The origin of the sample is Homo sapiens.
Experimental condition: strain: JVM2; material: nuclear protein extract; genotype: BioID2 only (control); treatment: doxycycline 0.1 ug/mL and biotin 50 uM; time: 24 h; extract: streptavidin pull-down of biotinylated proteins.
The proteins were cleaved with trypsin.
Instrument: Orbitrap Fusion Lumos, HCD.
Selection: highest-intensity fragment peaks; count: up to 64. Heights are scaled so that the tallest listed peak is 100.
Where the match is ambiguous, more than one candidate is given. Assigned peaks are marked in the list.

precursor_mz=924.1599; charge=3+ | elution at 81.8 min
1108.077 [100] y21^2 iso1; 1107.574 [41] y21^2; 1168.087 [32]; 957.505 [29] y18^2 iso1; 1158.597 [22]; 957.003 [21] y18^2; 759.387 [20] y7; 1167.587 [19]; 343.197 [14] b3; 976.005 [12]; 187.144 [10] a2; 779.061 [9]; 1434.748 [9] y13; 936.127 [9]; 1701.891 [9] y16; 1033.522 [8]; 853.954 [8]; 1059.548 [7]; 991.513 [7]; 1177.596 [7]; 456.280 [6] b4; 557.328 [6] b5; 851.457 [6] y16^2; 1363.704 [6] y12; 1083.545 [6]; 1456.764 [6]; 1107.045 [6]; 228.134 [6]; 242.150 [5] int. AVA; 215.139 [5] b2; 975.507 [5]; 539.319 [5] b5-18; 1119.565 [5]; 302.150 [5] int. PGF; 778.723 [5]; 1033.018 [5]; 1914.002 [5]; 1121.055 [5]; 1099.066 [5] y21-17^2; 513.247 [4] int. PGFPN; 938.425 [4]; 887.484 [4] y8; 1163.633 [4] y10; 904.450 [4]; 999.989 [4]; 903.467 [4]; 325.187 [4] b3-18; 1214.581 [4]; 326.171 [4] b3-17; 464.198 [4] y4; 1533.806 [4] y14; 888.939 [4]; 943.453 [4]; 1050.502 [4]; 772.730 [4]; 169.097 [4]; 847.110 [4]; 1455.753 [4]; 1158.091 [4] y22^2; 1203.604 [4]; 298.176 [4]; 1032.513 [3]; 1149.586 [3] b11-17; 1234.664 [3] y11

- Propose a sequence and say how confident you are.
  TLQLTPGFPNPAVAEAYLKPVVDDSK
Confidence in the match: high, 99%

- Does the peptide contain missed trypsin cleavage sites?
  Count: 0.

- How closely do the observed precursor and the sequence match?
  Referenced to the computed m/z of 924.1602, the error is -0.4 ppm.

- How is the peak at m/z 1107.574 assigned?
  It is y21^2 at m/z 1107.574: the last 21 residues (PGFPNPAVAEAYLKPVVDDSK), charge 2+.